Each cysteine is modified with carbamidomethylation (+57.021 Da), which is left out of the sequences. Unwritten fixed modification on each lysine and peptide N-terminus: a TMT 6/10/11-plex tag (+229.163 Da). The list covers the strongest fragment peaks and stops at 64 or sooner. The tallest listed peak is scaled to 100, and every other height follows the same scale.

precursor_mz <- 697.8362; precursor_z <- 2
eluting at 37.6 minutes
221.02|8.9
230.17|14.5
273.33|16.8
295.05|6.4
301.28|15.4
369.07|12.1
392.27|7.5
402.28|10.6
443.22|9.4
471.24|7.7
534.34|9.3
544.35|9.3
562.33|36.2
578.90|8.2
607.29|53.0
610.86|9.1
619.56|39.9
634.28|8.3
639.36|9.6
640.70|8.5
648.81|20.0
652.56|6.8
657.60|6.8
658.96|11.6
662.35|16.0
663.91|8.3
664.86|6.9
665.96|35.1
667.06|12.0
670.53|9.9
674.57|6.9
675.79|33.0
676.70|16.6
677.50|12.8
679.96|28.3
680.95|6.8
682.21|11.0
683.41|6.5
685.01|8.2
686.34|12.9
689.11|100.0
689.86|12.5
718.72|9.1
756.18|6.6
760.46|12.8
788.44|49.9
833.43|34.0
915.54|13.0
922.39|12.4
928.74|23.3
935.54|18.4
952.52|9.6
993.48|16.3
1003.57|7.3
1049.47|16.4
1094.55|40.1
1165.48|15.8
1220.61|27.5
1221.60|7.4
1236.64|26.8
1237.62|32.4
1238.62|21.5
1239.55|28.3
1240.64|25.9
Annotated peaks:
- y5, 607.29
- y7, 833.43
- y8, 993.48
- y9, 1094.55
- b1, 301.28
- b2, 402.28
- b3, 562.33
- b5, 788.44
- b6, 935.54
- b7, 1049.47
- b9, 1220.61
- y4-NH3, 443.22
- b3-H2O, 544.35
- a1, 273.33
- a3, 534.34
- a5, 760.46
- precursor-H2O++, 689.11
- b9 isotope, 1221.60
Ranked matches:
1. ATCPEFNGNR [0.99]
Chemical formula: C55[13C]4H92N17[15N]O19S; Monoisotopic mass: 1393.6611 Da; Explained intensity: 42%; Residues the ladder does not order: P4-E5, G8-N9

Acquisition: Source species: Mus musculus. Protein cleavage by trypsin. Recorded with CID fragmentation (instrument: Orbitrap Fusion Lumos). Fragment tolerance: 0.5 m/z.